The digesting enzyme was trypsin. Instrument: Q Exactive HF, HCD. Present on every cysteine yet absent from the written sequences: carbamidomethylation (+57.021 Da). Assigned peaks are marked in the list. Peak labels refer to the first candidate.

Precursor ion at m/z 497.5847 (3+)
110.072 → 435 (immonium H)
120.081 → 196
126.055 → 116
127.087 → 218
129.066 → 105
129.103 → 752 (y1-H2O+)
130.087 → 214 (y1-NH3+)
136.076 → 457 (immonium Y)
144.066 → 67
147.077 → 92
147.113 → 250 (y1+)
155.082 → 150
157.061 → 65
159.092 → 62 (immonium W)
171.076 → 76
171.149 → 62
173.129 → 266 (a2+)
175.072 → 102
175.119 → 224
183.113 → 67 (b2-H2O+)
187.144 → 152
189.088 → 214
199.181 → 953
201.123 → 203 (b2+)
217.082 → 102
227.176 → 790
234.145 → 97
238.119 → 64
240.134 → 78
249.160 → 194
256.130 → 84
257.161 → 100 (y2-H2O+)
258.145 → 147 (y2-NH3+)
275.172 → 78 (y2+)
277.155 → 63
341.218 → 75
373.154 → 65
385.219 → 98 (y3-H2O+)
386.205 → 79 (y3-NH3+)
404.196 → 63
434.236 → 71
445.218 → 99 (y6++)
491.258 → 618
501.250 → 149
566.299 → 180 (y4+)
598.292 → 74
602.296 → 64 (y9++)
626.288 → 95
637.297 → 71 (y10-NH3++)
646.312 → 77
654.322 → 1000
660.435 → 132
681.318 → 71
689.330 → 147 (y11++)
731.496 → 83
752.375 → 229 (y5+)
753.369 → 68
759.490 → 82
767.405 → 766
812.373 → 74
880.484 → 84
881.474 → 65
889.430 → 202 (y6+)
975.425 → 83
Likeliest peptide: ISSSNLHWYQQK
Confidence: 0.99
PTMs: none; Molecular formula: C67H99N19O20; Theoretical neutral mass: 1489.7314 Da; Mass error: +0.6 ppm; Explained intensity: 34%; Backbone bonds with an ion: 8 of 11; Stretches of unproven order: S4-L6, Y9-Q10